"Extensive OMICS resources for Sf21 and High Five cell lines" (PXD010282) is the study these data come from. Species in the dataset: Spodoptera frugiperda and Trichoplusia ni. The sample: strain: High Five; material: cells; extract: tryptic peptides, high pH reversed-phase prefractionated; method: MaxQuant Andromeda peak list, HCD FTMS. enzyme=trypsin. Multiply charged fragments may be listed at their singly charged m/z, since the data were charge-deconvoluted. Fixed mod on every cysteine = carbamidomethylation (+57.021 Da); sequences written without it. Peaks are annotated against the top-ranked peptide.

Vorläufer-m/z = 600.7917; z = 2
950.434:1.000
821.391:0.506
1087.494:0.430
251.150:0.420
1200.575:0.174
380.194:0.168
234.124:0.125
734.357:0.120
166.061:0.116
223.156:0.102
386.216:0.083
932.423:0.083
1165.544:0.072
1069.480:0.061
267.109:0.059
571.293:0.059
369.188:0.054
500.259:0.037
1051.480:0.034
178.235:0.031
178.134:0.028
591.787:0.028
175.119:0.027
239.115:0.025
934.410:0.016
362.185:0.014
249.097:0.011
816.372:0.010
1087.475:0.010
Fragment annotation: [(950.43, "y8"), (821.39, "y7"), (1087.49, "y9"), (251.15, "b2"), (1200.58, "prec"), (380.19, "b3"), (734.36, "y6"), (223.16, "a2"), (386.22, "y3"), (932.42, "y8-18"), (1069.48, "y9-18"), (267.11, "internal-HE"), (571.29, "y5"), (369.19, "y3-17"), (500.26, "y4"), (591.79, "prec-18^2+"), (175.12, "y1"), (239.12, "internal-HE-28"), (362.19, "b3-18"), (249.10, "internal-HE-18")]
Top hit: LHESYANPNR (near certain, 99%)
PTMs: none; Chemical formula: C51H77N17O17; Calculated monoisotopic mass: 1199.5683 Da; Mass error: +0.4 ppm; Matched intensity: 89%; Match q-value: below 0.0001; Observed mass: 1199.569 Da